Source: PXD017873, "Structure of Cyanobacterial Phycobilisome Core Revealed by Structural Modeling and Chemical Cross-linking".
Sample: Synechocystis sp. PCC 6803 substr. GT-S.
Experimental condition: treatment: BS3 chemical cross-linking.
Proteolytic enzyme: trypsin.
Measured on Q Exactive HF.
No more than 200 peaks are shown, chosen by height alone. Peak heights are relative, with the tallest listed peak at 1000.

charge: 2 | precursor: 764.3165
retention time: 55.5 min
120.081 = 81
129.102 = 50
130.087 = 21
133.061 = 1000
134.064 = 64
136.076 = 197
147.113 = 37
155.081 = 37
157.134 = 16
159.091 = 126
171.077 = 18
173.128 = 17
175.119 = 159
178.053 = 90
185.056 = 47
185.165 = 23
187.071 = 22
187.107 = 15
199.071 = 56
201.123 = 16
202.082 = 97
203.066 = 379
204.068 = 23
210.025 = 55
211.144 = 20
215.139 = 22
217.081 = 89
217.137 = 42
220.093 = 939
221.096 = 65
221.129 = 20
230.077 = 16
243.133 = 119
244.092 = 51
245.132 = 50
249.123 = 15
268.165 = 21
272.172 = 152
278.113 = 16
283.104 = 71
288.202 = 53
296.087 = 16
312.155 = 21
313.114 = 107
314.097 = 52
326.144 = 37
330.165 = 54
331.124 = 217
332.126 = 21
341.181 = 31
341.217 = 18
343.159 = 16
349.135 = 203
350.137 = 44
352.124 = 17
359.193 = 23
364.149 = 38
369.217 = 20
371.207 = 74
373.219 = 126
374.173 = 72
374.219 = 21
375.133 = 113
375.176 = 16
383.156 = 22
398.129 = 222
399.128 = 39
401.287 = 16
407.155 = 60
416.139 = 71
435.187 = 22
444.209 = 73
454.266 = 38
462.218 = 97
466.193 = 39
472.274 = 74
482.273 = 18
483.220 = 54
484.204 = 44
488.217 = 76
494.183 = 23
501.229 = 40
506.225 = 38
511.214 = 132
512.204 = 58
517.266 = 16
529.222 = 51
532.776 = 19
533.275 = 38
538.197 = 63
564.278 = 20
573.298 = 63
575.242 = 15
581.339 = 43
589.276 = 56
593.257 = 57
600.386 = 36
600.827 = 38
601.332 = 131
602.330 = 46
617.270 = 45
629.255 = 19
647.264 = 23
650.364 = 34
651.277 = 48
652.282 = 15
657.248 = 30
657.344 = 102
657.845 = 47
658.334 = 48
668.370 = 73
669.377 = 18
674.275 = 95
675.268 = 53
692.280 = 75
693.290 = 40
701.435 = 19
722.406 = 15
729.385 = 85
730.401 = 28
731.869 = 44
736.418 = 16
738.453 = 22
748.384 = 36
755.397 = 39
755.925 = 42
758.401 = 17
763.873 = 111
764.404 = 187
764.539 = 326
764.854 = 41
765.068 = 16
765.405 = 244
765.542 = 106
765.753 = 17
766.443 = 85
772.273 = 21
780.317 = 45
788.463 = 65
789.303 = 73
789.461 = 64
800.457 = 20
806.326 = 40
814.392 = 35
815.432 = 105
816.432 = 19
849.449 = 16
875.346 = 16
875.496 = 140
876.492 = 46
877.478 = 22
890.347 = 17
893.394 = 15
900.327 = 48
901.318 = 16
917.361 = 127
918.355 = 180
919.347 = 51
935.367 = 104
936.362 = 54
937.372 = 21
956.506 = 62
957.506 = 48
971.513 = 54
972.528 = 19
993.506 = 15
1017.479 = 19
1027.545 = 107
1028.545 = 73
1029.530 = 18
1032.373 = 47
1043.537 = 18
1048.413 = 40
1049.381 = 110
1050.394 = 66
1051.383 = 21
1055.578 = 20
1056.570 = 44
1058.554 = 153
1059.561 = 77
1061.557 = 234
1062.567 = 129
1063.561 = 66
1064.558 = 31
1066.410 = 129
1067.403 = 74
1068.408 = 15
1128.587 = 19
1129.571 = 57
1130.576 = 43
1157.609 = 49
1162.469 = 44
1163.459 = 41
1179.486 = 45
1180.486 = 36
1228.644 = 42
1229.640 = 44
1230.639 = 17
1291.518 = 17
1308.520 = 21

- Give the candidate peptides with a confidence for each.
  EGNDLYNEMIESN (99%)

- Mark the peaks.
  y1 = 133.061, y1 iso1 = 134.064, Imm-Y = 136.076, b2 = 187.071, int. ES-H2O = 199.071, y2-H2O = 202.082, y2-NH3 = 203.066, y2-NH3 iso1 = 204.068, int. IE-CO = 215.139, int. ES = 217.081, int. MI-CO = 217.137, y2 = 220.093, y2 iso1 = 221.096, int. ND = 230.077, int. IE = 243.133, int. NE = 244.092, int. MI = 245.132, int. YN = 278.113, b3-H2O = 283.104, int. IES-H2O = 312.155, int. IES = 330.165, y3-H2O = 331.124, y3-H2O iso1 = 332.126, int. NDL = 343.159, y3 = 349.135, y3 iso1 = 350.137, int. EMI = 374.173, int. NEM = 375.133, int. EMI iso1 = 375.176, b4-H2O = 398.129, int. YNE = 407.155, b4 = 416.139, y4-H2O = 444.209, y4 = 462.218, int. NEMI = 488.217, a5 = 501.229, int. NDLY = 506.225, b5-H2O = 511.214, b5-NH3 = 512.204, b5 = 529.222, int. YNEM = 538.197, y5-H2O = 575.242, y5 = 593.257, b6-H2O = 674.275, b6-NH3 = 675.268, b6 = 692.280, b7-NH3 = 789.303, b7 = 806.326, b8-H2O = 917.361, b8-NH3 = 918.355, b8 = 935.367, b8 iso1 = 936.362, b8 iso2 = 937.372, b9-H2O = 1048.413, b9-NH3 = 1049.381, b9 = 1066.410, b10-NH3 = 1162.469, b10 = 1179.486, b10 iso1 = 1180.486, b11-NH3 = 1291.518, b11 = 1308.520

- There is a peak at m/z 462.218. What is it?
  The peak at m/z 462.218 is the ion y4, which here means the last 4 residues (IESN), charge 1+.